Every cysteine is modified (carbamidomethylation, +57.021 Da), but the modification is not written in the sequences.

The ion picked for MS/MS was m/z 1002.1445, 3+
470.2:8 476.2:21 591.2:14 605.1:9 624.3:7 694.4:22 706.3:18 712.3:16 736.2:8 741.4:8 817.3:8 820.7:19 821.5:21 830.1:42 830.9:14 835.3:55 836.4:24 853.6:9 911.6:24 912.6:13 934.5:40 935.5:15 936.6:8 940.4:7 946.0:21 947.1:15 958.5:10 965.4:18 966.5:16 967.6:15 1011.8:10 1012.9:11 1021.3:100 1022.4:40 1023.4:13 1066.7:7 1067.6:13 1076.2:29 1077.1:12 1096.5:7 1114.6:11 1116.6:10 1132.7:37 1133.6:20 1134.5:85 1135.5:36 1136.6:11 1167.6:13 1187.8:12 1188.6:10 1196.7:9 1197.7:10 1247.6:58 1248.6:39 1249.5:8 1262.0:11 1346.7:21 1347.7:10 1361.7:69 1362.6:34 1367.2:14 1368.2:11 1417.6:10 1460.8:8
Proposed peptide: LGTPDEQLEMANCQAVILSVEDDTGHR(+6)
Match confidence: 0.99
Also possible: none
Mods: a heavy SILAC label on R27; Chemical formula: C117[13C]6H200N36O47S2; Matched intensity: 60%; Bond coverage: 16 of 26; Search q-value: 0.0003; Protein match: Stalled ribosome sensor GCN1 (GCN1, Q92616); Location: 2124-2150; Species: Homo sapiens; Neutral mass: 3003.412 Da
Peak annotations: y4 at 476.2; y5 at 591.2; y11(2+) at 624.3; y6 at 706.3; b7 at 741.4; y7-18 at 817.3; b15(2+) at 830.1; y7 at 835.3; y15(2+) at 853.6; y8 at 934.5; y8 M+1 at 935.5; y17(2+) at 946.0; b9-18 at 965.4; y18(2+) at 1011.8; y9 at 1021.3; y9 M+1 at 1022.4; y19(2+) at 1076.2; b10-18 at 1096.5; b10 at 1114.6; y20(2+) at 1132.7; y10 at 1134.5; y10 M+1 at 1135.5; y21(2+) at 1196.7; y11 at 1247.6; y11 M+1 at 1248.6; y12 at 1346.7; y12 M+1 at 1347.7; y24(2+) at 1367.2; y25(2+) or y13 at 1417.6

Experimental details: The sample is from Homo sapiens. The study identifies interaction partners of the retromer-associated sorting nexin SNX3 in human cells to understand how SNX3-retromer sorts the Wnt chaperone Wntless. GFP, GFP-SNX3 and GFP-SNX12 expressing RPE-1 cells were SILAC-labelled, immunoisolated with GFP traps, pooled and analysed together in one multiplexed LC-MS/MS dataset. Sample conditions: strain: RPE-1; material: cell lysate; extract: GFP nanotrap immunoprecipitation; silac channels: GFP (light), GFP-SNX3 (medium), GFP-SNX12 (heavy). For digestion, trypsin was used. MS instrument: LTQ Orbitrap Velos | fragmentation: CID. Fragments were measured at unit resolution, so match them within 0.5 m/z.